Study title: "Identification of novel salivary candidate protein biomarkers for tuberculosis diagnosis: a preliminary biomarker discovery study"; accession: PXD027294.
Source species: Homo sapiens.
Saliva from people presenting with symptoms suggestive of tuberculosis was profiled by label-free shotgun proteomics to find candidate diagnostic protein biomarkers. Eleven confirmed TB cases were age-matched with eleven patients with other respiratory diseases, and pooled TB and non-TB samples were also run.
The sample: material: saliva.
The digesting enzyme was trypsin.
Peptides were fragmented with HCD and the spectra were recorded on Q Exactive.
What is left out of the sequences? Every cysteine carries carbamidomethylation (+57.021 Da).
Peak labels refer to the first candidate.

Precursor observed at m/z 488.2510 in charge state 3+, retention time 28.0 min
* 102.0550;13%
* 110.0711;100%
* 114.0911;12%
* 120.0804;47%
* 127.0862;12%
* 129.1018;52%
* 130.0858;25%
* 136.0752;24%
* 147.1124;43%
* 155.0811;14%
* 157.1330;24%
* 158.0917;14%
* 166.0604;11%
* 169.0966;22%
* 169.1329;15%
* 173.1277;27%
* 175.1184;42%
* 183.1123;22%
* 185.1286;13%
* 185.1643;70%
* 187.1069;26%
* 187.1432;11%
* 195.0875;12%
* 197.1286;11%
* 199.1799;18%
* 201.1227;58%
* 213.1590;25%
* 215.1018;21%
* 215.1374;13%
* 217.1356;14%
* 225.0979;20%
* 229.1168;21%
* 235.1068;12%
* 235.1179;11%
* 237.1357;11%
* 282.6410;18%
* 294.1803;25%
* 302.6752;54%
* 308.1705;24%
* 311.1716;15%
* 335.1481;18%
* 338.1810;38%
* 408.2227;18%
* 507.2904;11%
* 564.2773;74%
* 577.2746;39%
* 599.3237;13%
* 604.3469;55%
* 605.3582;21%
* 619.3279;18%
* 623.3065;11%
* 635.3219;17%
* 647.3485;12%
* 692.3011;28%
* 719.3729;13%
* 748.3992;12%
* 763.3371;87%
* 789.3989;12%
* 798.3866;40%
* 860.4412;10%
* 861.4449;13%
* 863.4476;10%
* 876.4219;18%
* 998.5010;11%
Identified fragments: immonium H (110.0711), y4 (564.2773), a2 (201.1227), y1 (175.1184), y6 (798.3866), y2 (338.1810), immonium Y (136.0752), b2 (229.1168), y4^2 (282.6410), y1-NH3 (158.0917), a1 (102.0550), b6-H2O (647.3485), y8 (998.5010)
Suggested sequence: EVVHSIPHPEYR (confident, 99%)
Mass error: -3.6 ppm; Intensity explained: 29%; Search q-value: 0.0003; From protein: Kallikrein-13 (KLK13, Q9UKR3); Position in protein: 102-113; Measured neutral mass: 1461.731 Da; Residues the ladder does not order: E1-V2, V3-H4, S5-I6, P7-H8, P9-E10